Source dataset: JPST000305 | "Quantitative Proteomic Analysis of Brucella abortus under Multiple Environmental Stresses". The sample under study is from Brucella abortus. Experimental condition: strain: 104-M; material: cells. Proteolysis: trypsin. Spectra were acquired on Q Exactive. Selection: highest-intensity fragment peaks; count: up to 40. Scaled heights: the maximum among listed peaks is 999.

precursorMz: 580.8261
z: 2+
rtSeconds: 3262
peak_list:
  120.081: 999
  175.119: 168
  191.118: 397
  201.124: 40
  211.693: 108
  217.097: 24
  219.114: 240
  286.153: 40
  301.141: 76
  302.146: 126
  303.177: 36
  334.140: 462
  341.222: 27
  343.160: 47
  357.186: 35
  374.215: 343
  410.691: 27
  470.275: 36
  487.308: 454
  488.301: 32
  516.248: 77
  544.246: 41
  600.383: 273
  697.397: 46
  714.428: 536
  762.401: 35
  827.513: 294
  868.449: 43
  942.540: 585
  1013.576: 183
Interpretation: FADLNLIAQR
Certainty: confident
Modifications: none | Chemical formula: C52H85N15O15 | Calculated monoisotopic mass: 1159.6350 Da | Error: +2.3 ppm | Matched intensity: 82% | From protein: histidine kinase (BruAb1_2074, Q57AG1) | Position in protein: 120-129 | Organism: Brucella abortus | Observed mass: 1159.638 Da | Order not shown by the fragments: none
Identified fragments:
ion	m/z
immonium F	120.081
y1	175.119
a2	191.118
b2	219.114
y2-NH3	286.153
y2	303.177
b3	334.140
int DLN	343.160
y3-NH3	357.186
y3	374.215
y4-NH3	470.275
b5-NH3	544.246
y5	600.383
y6-NH3	697.397
y6	714.428
y7	827.513
y8	942.540
y9	1013.576